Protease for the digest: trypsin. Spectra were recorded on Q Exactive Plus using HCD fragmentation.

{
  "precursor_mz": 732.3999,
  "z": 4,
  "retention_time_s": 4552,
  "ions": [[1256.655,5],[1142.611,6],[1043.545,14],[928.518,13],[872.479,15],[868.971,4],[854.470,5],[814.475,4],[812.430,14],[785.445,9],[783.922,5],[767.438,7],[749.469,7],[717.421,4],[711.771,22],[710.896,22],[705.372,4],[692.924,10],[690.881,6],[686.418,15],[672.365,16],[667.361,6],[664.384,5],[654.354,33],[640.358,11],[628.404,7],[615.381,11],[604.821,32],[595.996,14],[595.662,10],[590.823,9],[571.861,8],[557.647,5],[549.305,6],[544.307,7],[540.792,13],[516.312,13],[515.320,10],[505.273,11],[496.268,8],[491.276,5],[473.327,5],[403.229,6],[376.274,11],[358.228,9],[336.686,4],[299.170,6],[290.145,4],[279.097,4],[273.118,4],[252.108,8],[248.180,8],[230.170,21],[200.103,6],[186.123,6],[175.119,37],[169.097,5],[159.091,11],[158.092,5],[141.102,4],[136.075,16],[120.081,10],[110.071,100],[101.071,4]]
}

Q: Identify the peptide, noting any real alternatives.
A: (+229.16)-QWQLSHAQVLLHNVDNQAVLLDR
Confidence in the match: secure, 99%

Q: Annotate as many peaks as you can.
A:
- 101.071: imm Q
- 110.071: imm H
- 158.092: y1-NH3
- 159.091: imm W
- 175.119: y1
- 200.103: AQ internal
- 230.170: tag ion
- 252.108: HN internal
- 273.118: y2-NH3
- 290.145: y2
- 299.170: AQV internal
- 358.228: b1
- 403.229: y3
- 496.268: b6-H2O++
- 505.273: b6++
- 516.312: y4
- 540.792: b7++
- 544.307: b2
- 557.647: b12+++
- 595.662: b13+++
- 595.996: b13+++ isotope
- 604.821: b8++
- 615.381: y5
- 654.354: b9++
- 672.365: b3
- 686.418: y6
- 710.896: b10++
- 767.438: b11++
- 785.445: b4
- 814.475: y7
- 854.470: b5-H2O
- 872.479: b5
- 928.518: y8
- 1043.545: y9
- 1142.611: y10
- 1256.655: y11

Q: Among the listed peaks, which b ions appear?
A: b1, b2, b3, b4, b5, b6, b7, b8, b9, b10, b11, b12 and b13.